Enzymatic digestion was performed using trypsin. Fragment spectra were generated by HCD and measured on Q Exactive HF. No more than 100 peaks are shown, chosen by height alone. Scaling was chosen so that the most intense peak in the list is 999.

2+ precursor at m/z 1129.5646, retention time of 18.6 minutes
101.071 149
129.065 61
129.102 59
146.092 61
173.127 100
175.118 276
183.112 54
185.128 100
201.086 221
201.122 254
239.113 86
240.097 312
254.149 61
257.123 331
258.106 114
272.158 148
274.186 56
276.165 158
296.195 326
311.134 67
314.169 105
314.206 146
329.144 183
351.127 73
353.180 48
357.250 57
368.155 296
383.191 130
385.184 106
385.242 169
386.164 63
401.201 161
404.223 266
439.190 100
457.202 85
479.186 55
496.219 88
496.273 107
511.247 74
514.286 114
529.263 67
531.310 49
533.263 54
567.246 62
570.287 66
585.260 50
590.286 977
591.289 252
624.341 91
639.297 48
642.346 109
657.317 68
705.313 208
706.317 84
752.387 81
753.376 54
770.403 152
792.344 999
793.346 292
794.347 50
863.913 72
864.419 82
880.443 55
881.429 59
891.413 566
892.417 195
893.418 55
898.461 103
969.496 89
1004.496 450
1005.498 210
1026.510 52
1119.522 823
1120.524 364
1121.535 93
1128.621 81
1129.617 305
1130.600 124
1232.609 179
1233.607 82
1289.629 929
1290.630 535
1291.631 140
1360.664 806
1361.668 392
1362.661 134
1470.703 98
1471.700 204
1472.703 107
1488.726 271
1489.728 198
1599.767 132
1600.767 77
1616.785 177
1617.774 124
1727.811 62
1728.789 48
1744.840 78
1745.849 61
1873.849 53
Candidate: LSLAEQQQAGIDIVSDGEQTR, confident, 99%
Mods: none; Mass error: -1.8 ppm; Share of listed intensity explained: 88%; Bonds covered: 19 of 20; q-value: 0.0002
Annotation: 101.071 imm Q, 129.065 internal AG, 173.127 a(2), 175.118 y(1), 183.112 b(2)-H2O, 185.128 internal LA, 201.086 internal AE, 201.122 b(2), 240.097 internal EQ-H2O, 254.149 internal SLA-H2O, 257.123 internal QQ, 258.106 internal EQ, 272.158 internal SLA, 276.165 y(2), 296.195 b(3)-H2O, 311.134 internal AEQ-H2O, 314.169 internal LAE, 314.206 b(3), 329.144 internal AEQ, 357.250 a(4), 368.155 internal EQQ-H2O, 385.184 internal QQQ, 385.242 b(4), 386.164 internal EQQ, 401.201 internal SLAE, 404.223 y(3), 457.202 internal AEQQ, 496.273 b(5)-H2O, 514.286 b(5), 533.263 y(4), 590.286 y(5), 591.289 y(5) isotope, 642.346 b(6), 705.313 y(6), 706.317 y(6) isotope, 752.387 b(7)-H2O, 753.376 b(7)-NH3, 770.403 b(7), 792.344 y(7), 793.346 y(7) isotope, 794.347 y(7) 2nd isotope, 863.913 y(16)-H2O 2+, 864.419 y(16)-H2O 2+ isotope, 880.443 b(8)-H2O, 881.429 b(8)-NH3, 891.413 y(8), 892.417 y(8) isotope, 893.418 y(8) 2nd isotope, 898.461 b(8), 969.496 b(9), 1004.496 y(9), 1005.498 y(9) isotope, 1026.510 b(10), 1119.522 y(10), 1120.524 y(10) isotope, 1121.535 y(10) 2nd isotope, 1232.609 y(11), 1233.607 y(11) isotope, 1289.629 y(12), 1290.630 y(12) isotope, 1291.631 y(12) 2nd isotope, 1360.664 y(13), 1361.668 y(13) isotope, 1362.661 y(13) 2nd isotope, 1470.703 y(14)-H2O, 1471.700 y(14)-NH3, 1472.703 y(14)-NH3 isotope, 1488.726 y(14), 1489.728 y(14) isotope, 1599.767 y(15)-NH3, 1600.767 y(15)-NH3 isotope, 1616.785 y(15), 1727.811 y(16)-NH3, 1744.840 y(16), 1745.849 y(16) isotope